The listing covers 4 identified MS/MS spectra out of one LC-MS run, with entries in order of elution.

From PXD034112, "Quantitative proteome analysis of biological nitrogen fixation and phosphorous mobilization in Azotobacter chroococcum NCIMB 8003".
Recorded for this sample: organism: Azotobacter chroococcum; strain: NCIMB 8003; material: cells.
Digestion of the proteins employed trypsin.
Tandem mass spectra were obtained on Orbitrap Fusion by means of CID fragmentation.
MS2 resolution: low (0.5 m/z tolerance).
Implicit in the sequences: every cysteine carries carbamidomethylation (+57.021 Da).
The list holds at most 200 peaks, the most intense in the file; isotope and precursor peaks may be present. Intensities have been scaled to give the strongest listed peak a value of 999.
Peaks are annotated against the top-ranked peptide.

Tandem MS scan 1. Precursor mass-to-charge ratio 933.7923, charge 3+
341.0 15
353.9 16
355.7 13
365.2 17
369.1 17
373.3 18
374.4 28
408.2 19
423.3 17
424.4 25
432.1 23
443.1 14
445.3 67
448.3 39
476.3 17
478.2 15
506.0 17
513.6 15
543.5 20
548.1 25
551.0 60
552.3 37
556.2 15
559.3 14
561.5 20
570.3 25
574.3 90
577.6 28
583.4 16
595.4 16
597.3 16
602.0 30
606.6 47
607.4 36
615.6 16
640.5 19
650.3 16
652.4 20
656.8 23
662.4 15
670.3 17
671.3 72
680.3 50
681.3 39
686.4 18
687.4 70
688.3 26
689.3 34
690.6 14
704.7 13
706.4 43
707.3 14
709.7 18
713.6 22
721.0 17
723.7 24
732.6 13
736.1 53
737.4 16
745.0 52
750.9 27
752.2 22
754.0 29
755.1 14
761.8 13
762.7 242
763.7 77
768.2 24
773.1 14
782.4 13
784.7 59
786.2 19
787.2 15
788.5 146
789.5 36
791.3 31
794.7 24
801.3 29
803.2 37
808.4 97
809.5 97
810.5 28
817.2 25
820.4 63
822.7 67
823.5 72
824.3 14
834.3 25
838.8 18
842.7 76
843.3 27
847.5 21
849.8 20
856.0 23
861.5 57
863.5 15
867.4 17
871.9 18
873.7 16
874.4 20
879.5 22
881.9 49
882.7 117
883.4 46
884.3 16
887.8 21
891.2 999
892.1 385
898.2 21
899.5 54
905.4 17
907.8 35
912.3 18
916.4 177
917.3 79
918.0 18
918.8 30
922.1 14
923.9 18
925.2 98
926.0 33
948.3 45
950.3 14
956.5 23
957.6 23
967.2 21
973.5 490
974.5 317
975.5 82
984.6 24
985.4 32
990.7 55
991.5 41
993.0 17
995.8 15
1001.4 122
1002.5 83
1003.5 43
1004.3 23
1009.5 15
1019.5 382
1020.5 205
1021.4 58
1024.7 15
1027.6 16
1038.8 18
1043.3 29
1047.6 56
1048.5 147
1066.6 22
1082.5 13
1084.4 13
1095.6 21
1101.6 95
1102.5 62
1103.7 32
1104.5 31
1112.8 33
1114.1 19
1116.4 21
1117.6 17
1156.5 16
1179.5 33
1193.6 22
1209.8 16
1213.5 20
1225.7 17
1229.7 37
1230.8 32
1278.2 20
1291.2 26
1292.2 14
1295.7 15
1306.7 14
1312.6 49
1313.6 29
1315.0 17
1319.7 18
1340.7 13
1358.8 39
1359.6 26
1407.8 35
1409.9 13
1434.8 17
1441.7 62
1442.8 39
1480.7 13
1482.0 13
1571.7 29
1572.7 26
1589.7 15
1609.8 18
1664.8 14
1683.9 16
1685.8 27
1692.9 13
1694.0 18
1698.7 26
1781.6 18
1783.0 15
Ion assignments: 445.3 y4; 574.3 y5; 687.4 y6; 788.5 y7; 789.5 y7+i; 803.2 b7-NH3; 820.4 b7; 882.7 y16-NH3(2+); 891.2 y16(2+); 916.4 y8; 917.3 y8+i; 948.3 b8; 956.5 y9-NH3; 973.5 y9; 974.5 y9+i; 990.7 y18(2+); 1001.4 b9-H2O; 1002.5 b9-H2O+i; 1019.5 b9; 1020.5 b9+i; 1047.6 y19(2+); 1101.6 y10; 1102.5 y10+i; 1116.4 b10; 1117.6 b10+i; 1229.7 y11; 1230.8 y11+i; 1291.2 y23(2+); 1312.6 b12; 1313.6 b12+i; 1358.8 y12; 1359.6 y12+i; 1441.7 b13; 1442.8 b13+i; 1698.7 b15
ID: SMDNEENKAPPVEEQKGQTIEAQAR
Reliability: 99%
Explained intensity: 46%

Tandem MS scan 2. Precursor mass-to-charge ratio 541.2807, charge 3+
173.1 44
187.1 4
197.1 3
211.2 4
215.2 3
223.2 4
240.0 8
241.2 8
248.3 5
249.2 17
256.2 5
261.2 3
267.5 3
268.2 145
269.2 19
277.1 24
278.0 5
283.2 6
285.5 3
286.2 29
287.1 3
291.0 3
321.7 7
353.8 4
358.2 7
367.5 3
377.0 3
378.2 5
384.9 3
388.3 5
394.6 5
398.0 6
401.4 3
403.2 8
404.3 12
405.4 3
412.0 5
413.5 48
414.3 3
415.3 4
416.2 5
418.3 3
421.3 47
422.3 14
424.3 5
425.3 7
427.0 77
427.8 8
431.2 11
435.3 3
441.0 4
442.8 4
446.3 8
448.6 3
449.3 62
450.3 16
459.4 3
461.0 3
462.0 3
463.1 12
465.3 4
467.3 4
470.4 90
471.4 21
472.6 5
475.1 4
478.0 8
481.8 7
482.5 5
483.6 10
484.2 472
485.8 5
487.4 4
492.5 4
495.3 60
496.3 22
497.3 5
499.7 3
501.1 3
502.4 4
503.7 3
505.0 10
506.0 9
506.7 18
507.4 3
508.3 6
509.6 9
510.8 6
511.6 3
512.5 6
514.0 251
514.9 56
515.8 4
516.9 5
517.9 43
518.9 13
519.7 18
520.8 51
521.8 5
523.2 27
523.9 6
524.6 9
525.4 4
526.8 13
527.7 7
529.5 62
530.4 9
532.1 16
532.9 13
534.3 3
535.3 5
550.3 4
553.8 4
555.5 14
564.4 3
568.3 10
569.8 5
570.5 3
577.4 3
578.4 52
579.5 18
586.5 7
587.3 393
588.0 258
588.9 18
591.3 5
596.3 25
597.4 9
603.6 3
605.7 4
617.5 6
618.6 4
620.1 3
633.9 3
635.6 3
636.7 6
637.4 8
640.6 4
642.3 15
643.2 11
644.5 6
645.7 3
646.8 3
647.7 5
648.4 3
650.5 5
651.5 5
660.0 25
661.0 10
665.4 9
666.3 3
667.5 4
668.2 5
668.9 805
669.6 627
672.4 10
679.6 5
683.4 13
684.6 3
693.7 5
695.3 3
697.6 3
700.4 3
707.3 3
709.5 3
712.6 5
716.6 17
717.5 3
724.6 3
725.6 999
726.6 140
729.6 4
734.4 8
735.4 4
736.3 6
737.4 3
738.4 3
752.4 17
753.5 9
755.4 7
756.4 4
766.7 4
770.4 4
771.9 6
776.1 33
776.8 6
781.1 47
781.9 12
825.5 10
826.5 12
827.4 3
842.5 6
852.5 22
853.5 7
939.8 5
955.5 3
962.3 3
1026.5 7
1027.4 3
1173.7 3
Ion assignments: 173.1 b2; 268.2 b3-H2O; 286.2 b3; 421.3 a4; 427.0 y7(2+); 449.3 b4; 450.3 b4+i; 470.4 y8(2+); 484.2 y12(3+); 495.3 y4; 496.3 y4+i; 514.0 y9(2+); 517.9 y13(3+); 587.3 y10(2+); 596.3 b5; 597.4 b5+i; 660.0 y11-H2O(2+); 668.9 y11(2+); 725.6 y12(2+); 776.1 y13(2+); 852.5 y7; 853.5 y7+i
ID: ATIYFSSPLM(ox)PHNK
Reliability: 99%
Explained intensity: 60%

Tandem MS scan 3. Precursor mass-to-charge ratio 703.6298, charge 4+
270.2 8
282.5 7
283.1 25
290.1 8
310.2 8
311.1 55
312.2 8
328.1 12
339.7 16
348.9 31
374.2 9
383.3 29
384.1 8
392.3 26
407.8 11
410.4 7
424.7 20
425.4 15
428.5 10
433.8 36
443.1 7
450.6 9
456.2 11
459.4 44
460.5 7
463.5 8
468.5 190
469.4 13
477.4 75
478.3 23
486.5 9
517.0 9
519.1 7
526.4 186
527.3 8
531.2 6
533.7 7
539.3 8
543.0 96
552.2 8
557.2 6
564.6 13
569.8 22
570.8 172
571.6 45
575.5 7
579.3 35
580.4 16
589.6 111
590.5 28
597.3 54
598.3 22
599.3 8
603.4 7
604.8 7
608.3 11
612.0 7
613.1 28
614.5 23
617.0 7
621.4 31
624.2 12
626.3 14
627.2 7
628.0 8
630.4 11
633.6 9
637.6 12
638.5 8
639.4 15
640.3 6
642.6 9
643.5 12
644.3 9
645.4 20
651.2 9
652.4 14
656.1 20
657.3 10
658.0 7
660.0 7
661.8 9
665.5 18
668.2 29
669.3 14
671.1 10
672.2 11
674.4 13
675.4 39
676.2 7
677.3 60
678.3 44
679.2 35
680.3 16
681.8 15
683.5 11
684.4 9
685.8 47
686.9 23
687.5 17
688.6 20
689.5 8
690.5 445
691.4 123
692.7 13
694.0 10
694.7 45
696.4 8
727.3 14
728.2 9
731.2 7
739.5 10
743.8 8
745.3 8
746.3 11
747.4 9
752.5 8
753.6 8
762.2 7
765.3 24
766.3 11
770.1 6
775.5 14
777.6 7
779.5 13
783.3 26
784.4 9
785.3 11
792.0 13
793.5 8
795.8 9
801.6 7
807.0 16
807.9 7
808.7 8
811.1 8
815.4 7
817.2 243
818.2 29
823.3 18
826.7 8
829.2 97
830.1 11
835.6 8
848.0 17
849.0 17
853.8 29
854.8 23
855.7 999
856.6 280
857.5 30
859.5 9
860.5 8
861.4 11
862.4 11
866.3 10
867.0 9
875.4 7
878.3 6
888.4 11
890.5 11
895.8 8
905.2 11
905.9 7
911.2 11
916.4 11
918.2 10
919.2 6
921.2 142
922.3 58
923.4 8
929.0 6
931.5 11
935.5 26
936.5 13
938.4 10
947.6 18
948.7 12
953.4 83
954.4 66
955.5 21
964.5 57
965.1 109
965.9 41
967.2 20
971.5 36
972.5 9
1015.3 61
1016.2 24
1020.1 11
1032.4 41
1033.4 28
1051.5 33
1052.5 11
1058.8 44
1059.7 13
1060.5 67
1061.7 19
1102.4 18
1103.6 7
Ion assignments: 311.1 b4-NH3; 570.8 y16(3+); 579.3 b7-H2O; 580.4 b7-H2O+i; 597.3 b7; 598.3 b7+i; 675.4 y6; 676.2 y6+i; 783.3 b9; 784.4 b9+i; 829.2 y24(3+); 855.7 y16(2+); 921.2 y17(2+); 953.4 b11-H2O; 971.5 b11; 972.5 b11+i; 1058.8 y20(2+)
ID: QAGAPGDVSTSMPGNIVDVLVKEGDKVK
Reliability: 90%
Explained intensity: 29%

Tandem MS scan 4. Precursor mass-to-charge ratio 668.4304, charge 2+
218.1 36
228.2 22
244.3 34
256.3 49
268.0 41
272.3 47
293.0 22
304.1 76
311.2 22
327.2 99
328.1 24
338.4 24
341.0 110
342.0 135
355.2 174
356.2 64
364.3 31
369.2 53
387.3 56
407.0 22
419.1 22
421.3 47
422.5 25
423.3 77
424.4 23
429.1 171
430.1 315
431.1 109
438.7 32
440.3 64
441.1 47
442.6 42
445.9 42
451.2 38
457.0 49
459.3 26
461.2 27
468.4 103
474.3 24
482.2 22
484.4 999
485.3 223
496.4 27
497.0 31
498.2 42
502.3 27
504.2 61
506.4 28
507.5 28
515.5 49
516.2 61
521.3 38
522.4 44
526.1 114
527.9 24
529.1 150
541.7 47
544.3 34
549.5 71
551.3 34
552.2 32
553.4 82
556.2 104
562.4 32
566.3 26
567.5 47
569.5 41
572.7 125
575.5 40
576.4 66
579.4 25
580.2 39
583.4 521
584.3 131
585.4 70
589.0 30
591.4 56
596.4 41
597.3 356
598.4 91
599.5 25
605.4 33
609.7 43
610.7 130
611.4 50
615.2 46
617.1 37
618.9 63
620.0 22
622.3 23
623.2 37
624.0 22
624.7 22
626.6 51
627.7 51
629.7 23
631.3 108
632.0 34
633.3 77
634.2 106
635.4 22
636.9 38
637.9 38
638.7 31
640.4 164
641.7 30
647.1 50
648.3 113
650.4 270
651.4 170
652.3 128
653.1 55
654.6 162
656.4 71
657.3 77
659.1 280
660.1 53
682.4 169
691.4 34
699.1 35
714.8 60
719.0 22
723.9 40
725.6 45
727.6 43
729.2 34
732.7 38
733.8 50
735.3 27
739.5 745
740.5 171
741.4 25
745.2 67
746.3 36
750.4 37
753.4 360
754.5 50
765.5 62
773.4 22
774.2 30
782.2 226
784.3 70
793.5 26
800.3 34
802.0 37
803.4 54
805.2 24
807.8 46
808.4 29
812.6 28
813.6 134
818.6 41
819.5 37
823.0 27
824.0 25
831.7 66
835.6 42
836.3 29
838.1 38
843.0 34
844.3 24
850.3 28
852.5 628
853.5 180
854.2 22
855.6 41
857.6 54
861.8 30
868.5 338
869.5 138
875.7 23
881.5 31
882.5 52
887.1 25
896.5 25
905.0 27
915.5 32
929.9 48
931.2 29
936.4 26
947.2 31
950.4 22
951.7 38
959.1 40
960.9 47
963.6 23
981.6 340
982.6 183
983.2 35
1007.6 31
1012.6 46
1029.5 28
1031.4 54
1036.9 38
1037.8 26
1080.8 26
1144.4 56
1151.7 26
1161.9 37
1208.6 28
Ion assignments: 228.2 a3; 327.2 a4; 342.0 y6(2+); 355.2 b4; 387.3 y3; 440.3 a5; 468.4 b5; 484.4 y4; 485.3 y4+i; 579.4 b6-H2O; 583.4 y5; 584.3 y5+i; 597.3 b6; 598.4 b6+i; 682.4 y6; 739.5 y7; 740.5 y7+i; 753.4 b8; 754.5 b8+i; 852.5 b9; 853.5 b9+i; 868.5 y8; 869.5 y8+i; 963.6 y9-H2O; 981.6 y9; 982.6 y9+i; 1151.7 y11
ID: IAAVLEGVVPLVR
Reliability: 99%
Explained intensity: 41%